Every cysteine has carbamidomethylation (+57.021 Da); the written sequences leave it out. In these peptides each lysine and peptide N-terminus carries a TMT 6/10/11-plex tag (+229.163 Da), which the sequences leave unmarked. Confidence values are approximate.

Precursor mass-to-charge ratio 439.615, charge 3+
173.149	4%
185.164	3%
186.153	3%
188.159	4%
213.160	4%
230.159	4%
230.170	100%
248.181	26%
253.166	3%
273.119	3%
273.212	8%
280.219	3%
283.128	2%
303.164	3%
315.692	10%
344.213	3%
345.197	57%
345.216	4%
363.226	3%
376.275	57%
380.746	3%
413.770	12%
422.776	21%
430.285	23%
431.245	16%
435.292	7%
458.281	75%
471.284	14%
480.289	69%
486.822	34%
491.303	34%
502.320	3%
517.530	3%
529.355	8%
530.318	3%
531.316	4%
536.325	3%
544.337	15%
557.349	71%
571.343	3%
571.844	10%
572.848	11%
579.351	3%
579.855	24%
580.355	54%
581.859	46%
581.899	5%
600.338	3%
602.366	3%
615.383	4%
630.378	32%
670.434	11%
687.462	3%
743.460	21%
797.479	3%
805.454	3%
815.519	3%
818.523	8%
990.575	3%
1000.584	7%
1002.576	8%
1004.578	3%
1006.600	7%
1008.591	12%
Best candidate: DLVIRDK - near certain
Mods: only the fixed ones
Formula: C53[13C]8H107N13[15N]2O16
Calculated mass: 1315.8229 Da
Matched intensity: 56%
Bond coverage: 6 of 6
Source protein: Nuclear pore complex protein Nup155 (NUP155, O75694)
Order not fixed by the main ion series: none
Marked peaks:
173.149	4% ?
185.164	3% LV-CO internal
186.153	3% ?
188.159	4% ?
213.160	4% LV internal
230.159	4% ?
230.170	100% intact tag
248.181	26% ?
253.166	3% ?
273.119	3% ?
273.212	8% ?
280.219	3% ?
283.128	2% ?
303.164	3% ?
315.692	10% y3-NH3++
344.213	3% ?
345.197	57% b1
345.216	4% ?
363.226	3% ?
376.275	57% y1
380.746	3% y4++
413.770	12% b5++
422.776	21% ?
430.285	23% y5++
431.245	16% ?
435.292	7% ?
458.281	75% b2
471.284	14% b6++
480.289	69% ?
486.822	34% y6++
491.303	34% y2
502.320	3% ?
517.530	3% ?
529.355	8% a3
530.318	3% ?
531.316	4% ?
536.325	3% ?
544.337	15% ?
557.349	71% b3
571.343	3% ?
571.844	10% ?
572.848	11% ?
579.351	3% ?
579.855	24% ?
580.355	54% ?
581.859	46% ?
581.899	5% ?
600.338	3% ?
602.366	3% ?
615.383	4% ?
630.378	32% y3-NH3
670.434	11% b4
687.462	3% ?
743.460	21% y4-NH3
797.479	3% ?
805.454	3% ?
815.519	3% ?
818.523	8% ?
990.575	3% ?
1000.584	7% ?
1002.576	8% ?
1004.578	3% ?
1006.600	7% ?
1008.591	12% ?

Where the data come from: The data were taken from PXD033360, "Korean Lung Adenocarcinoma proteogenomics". Species: Homo sapiens. Sample details: material: lung tissue; clinical group: never-smoker lung adenocarcinoma without EGFR or ALK alteration; extract: tryptic peptides, high-pH reversed-phase fraction, global proteome; fraction: 1. Proteins were subjected to digestion with trypsin. Spectra were recorded on Q Exactive using HCD fragmentation.